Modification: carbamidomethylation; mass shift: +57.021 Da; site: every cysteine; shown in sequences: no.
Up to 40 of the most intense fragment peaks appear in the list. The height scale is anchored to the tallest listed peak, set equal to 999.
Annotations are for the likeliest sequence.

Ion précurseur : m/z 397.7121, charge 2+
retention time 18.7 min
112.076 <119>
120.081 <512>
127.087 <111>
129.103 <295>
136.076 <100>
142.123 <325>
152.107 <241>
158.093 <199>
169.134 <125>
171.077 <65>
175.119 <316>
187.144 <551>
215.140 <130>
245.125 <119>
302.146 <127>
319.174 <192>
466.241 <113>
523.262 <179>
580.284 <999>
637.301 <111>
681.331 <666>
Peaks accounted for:
580.284	y6
681.331	y7
187.144	a2
120.081	immonium F
175.119	y1
158.093	y1-NH3
319.174	y3
523.262	y5
215.140	b2
302.146	y3-NH3
245.125	y2-NH3
466.241	y4
Rank 1: LTGGFGSR
ID confidence: almost certain, 99%
Chemical formula: C34H55N11O11; Calculated monoisotopic mass: 793.4083 Da; Matched intensity: 73%

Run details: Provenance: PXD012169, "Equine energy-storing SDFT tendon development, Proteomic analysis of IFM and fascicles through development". The sample originates from Equus caballus. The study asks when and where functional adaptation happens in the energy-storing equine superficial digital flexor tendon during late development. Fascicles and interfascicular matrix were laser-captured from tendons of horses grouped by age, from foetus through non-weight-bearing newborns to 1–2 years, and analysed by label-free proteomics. Conditions of this sample: material: superficial digital flexor tendon fascicles; time: 0 days (not weight-bearing). The sample was digested using trypsin. Instrument used: Q Exactive.